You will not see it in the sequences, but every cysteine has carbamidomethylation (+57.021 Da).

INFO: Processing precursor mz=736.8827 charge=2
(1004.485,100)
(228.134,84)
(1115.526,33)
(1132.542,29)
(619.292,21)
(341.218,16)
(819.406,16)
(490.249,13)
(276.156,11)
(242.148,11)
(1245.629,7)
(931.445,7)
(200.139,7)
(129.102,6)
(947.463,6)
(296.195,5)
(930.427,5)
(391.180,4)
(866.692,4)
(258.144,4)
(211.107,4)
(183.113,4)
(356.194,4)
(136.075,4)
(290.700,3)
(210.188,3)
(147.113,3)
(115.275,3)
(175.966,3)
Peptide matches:
- LNIQGQTVEVDEK [very strong, 99%]
Mods: none | Calculated mass: 1471.7518 Da | Matched intensity: 91% | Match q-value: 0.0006 | Measured neutral mass: 1471.751 Da | Order not fixed by the main ion series: L1-N2, T7-V8
Peaks accounted for: 147.11 is y1+, 276.16 is y2+, 391.18 is y3+, 490.25 is y4+, 619.29 is y5+, 819.41 is y7+, 947.46 is y8+, 1004.49 is y9+, 1132.54 is y10+, 1245.63 is y11+, 228.13 is b2+, 341.22 is b3+, 129.10 is y1-H2O+, 258.14 is y2-H2O+, 930.43 is y8-NH3+, 1115.53 is y10-NH3+, 211.11 is b2-NH3+, 200.14 is a2+, 242.15 is internal IQ, 356.19 is internal NIQ

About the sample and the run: Organism of origin: Paramecium tetraurelia. Protein digestion was performed with trypsin. Measurements were performed with timsTOF Pro 2 as the instrument.